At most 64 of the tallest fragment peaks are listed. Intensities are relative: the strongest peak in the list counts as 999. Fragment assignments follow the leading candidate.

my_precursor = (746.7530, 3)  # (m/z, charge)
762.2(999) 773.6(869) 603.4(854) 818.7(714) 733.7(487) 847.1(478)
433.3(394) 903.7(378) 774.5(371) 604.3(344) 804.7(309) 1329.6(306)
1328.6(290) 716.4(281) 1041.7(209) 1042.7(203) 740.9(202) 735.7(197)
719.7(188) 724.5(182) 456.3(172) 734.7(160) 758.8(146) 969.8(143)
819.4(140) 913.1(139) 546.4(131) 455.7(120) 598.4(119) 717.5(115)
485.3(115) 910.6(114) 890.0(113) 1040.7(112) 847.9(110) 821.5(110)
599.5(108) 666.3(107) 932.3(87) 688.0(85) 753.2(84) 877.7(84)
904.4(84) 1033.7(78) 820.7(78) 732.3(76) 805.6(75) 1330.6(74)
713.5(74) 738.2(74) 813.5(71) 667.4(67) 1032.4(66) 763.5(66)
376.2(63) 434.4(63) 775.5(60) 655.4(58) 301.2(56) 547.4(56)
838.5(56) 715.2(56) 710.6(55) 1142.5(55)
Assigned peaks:
376.2 y1+
433.3 y2+
546.4 y3+
603.4 y4+
716.4 y5+
773.6 y6+
910.6 y7+
713.5 y11++
877.7 y15++
913.1 y16++
969.8 y17++
301.2 b1+
485.3 b3+
598.4 b4+
655.4 b5+
813.5 b7+
1041.7 b8+
1142.5 b9+
1328.6 b11+
733.7 b12++
762.2 b13++
818.7 b14++
847.1 b15++
903.7 b16++
932.3 b17++
724.5 b12-H2O++
740.9 precursor-H2O+++
434.4 y2+ iso1
547.4 y3+ iso1
604.3 y4+ iso1
717.5 y5+ iso1
774.5 y6+ iso1
Match: [TMT6plex]-ALALGGTC[Nethylmaleimide]TGEHGIGLGK[TMT6plex]
ID confidence: secure, 99%
Modified residues: a TMT 6/10/11-plex tag on the N-terminus, N-ethylmaleimide on C8 and a TMT 6/10/11-plex tag on K18
Formula: C92[13C]8H166N24[15N]2O29S
Calculated mass: 2237.2244 Da
Precursor mass error: +5.7 ppm
Explained intensity: 70%
Backbone bonds with an ion: 15 of 17
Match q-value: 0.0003
Organism: Mus musculus
Precursor neutral mass: 2237.237 Da
Order not fixed by the main ion series: G6-T7, G10-E11

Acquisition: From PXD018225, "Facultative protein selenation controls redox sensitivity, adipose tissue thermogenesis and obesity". The specimen is from Mus musculus. The peptides result from digestion with trypsin. Spectra were acquired by CID fragmentation; the instrument was LTQ Orbitrap Velos. Low-resolution MS/MS; allow 0.5 m/z on fragment masses.